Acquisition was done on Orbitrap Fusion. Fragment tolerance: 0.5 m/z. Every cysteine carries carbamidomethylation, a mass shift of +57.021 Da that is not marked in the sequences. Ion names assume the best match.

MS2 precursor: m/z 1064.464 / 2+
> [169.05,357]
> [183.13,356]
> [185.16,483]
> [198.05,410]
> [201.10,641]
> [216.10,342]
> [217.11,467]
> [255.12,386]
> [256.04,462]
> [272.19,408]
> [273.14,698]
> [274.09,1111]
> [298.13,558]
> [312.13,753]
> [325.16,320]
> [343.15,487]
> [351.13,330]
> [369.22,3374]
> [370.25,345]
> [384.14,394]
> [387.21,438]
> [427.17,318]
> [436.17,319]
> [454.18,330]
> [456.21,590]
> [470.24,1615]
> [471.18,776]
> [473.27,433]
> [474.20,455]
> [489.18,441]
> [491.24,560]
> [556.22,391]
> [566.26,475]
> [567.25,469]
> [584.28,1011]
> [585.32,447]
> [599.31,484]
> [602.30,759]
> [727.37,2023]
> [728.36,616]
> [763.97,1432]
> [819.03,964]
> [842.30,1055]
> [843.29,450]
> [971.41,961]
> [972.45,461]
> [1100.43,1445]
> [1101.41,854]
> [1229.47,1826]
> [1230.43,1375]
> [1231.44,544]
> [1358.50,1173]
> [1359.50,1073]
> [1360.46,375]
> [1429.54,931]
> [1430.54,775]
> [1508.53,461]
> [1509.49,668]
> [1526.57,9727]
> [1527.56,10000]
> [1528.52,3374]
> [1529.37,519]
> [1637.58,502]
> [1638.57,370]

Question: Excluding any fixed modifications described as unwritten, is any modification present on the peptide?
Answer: Yes, modified as follows: a heavy SILAC label on R19.

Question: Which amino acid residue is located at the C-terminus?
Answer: R, that is, arginine.

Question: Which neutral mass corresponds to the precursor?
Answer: The neutral mass is 2126.913 Da, from (m/z − 1.00728) × 2.

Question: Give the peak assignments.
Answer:
| m/z | ion |
|---|---|
| 185.16 | y1+ +R(+10.01) |
| 272.19 | y2+ +S |
| 369.22 | y3+ +P |
| 470.24 | y4+ +T |
| 599.31 | y5+ +E |
| 727.37 | y6+ +Q |
| 842.30 | y7+ +D |
| 971.41 | y8+ +E |
| 1100.43 | y9+ +E |
| 1229.47 | y10+ +E |
| 1358.50 | y11+ +E |
| 1429.54 | y12+ +A |
| 1526.57 | y13+ +P |
| 763.97 | y13++ |
| 201.10 | b2+ +LS |
| 387.21 | b4+ +EG |
| 474.20 | b5+ +S |
| 602.30 | b6+ +Q |
| 255.12 | y2-NH3+ |
| 351.13 | y3-H2O+ |
| 1508.53 | y13-H2O+ |
| 1509.49 | y13-NH3+ |
| 1637.58 | y14-NH3+ |
| 819.03 | y14-H2O++ |
| 183.13 | b2-H2O+ |
| 312.13 | b3-H2O+ |
| 456.21 | b5-H2O+ |
| 584.28 | b6-H2O+ |
| 370.25 | y3+ M+1 |
| 728.36 | y6+ M+1 |
| 843.29 | y7+ M+1 |
| 972.45 | y8+ M+1 |
| 1101.41 | y9+ M+1 |
| 1230.43 | y10+ M+1 |
| 1359.50 | y11+ M+1 |
| 1430.54 | y12+ M+1 |
| 1527.56 | y13+ M+1 |
| 1638.57 | y14-NH3+ M+1 |

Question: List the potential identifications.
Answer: LSEGSQPAEEEEDQETPSR(+10.01) (99%)

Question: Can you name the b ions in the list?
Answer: b2, b4, b5 and b6.